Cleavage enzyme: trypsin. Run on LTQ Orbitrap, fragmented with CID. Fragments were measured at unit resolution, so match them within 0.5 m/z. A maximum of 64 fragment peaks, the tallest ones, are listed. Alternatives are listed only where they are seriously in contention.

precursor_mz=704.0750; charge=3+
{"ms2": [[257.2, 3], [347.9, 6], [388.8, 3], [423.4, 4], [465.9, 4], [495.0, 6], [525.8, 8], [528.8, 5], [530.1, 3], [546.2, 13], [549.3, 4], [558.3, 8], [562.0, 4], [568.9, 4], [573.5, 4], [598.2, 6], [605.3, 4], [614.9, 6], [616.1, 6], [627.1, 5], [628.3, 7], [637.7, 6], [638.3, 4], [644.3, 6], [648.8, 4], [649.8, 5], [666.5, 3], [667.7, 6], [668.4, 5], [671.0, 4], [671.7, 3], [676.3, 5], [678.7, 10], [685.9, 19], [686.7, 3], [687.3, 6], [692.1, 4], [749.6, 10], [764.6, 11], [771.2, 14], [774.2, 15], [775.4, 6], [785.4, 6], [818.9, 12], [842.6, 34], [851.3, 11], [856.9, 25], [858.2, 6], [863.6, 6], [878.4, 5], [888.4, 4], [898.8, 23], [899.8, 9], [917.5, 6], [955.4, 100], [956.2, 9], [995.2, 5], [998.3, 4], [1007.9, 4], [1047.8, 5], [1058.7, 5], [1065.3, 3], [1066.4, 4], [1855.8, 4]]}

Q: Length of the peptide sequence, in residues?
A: Number of residues: 21.

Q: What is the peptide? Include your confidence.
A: SIIIDAVGLLAGGRGSNDLIR
Posterior probability: 0.99
Runners-up: nothing close

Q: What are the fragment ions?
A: 465.9 [y8++] | 549.3 [y11-H2O++] | 558.3 [y11++] | 614.9 [y12++] | 671.7 [y13++] | 749.6 [y15++] | 774.2 [y7] | 775.4 [y7 isotope] | 842.6 [y17++] | 898.8 [y18++] | 955.4 [y19++]